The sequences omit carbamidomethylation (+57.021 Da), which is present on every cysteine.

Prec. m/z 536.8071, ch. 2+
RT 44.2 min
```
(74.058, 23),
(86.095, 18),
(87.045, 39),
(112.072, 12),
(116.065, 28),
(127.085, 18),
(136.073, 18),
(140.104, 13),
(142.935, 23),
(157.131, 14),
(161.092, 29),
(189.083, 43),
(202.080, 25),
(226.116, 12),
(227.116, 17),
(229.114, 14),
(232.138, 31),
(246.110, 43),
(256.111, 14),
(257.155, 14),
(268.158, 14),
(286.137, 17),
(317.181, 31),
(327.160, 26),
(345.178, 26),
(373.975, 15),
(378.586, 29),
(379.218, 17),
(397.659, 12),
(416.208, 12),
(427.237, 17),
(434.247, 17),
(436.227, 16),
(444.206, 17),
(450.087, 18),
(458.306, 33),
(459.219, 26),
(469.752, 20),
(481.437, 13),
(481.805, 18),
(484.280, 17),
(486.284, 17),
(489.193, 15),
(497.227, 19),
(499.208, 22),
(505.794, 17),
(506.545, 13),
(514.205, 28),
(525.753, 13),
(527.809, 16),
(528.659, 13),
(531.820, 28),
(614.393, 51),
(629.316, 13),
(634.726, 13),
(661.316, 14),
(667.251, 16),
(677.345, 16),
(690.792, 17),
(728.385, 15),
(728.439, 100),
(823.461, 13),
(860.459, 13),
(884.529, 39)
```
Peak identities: y2 = 232.138 | y4 = 458.306 | y6 = 614.393 | y7 = 728.439 | y9 = 884.529 | y10++ = 486.284 | b2 = 189.083 | b3 = 246.110 | b4 = 345.178 | b5 = 459.219 | b8 = 728.385 | b4-H2O = 327.160 | b6-NH3 = 499.208 | b9-H2O = 823.461 | a2 = 161.092 | a4 = 317.181 | precursor-H2O++ = 527.809 | Imm-L/I = 86.095
Best match: TSGVNGVLIGR 99%
Intensity explained: 42%
Backbone bonds with an ion: 8 of 10
Order taken from the database: G6-V7, G10-R11

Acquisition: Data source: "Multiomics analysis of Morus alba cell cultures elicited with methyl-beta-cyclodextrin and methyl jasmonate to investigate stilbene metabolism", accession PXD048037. Organism(s): Morus alba. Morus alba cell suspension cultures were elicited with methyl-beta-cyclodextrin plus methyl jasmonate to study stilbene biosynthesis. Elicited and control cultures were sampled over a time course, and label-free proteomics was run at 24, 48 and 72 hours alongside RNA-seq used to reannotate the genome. Conditions of this sample: material: suspension culture cells; extract: total protein, phenol extraction, tryptic digest. Proteolysis: trypsin. Instrument and fragmentation method: 6550 iFunnel Q-TOF LC/MS, CID.